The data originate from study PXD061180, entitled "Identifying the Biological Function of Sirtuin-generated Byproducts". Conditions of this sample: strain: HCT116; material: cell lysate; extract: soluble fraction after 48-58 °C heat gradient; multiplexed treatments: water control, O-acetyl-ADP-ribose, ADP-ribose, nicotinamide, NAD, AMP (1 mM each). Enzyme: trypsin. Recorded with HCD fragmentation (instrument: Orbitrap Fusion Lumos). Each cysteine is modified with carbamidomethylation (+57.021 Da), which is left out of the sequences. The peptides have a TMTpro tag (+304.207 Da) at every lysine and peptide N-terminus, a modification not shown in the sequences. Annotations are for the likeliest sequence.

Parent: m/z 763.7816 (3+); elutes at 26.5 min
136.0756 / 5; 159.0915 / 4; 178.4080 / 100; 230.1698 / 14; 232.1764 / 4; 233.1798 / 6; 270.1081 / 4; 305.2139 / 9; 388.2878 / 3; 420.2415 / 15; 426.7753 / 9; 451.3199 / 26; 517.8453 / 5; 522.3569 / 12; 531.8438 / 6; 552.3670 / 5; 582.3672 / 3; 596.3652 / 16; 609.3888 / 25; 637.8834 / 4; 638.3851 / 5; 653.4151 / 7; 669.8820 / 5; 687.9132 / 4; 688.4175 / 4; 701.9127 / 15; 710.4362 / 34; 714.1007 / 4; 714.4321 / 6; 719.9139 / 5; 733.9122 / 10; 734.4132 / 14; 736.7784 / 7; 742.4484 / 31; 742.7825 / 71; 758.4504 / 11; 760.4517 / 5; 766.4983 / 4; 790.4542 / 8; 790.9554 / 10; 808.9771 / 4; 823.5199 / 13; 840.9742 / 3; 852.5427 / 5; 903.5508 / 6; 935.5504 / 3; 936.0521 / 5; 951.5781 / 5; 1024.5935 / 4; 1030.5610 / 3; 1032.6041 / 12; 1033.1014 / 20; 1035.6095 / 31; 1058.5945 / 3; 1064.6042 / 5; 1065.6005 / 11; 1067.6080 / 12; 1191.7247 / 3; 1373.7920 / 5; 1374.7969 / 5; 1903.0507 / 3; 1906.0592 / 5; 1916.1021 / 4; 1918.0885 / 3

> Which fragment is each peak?
305.21  tag ion
420.24  b1
426.78  b2^2
451.32  y1
522.36  y2
531.84  b4^2
596.37  b5^2
609.39  y3
669.88  b6^2
710.44  y4
733.91  b7^2
734.41  b7^2 13C
742.45  prec-CH4SO^3
742.78  prec-CH4SO^3 13C
790.45  b8^2
790.96  b8^2 13C
823.52  y5
840.97  b9^2
852.54  b2
903.55  y11-CH4SO^2
935.55  y11^2
936.05  y11^2 13C
951.58  y6
1191.72  b5
1373.79  y10-CH4SO
1374.80  y10-CH4SO 13C

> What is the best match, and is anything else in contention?
1. DKPIEM[Oxidation]QLTSAK | near certain, 99%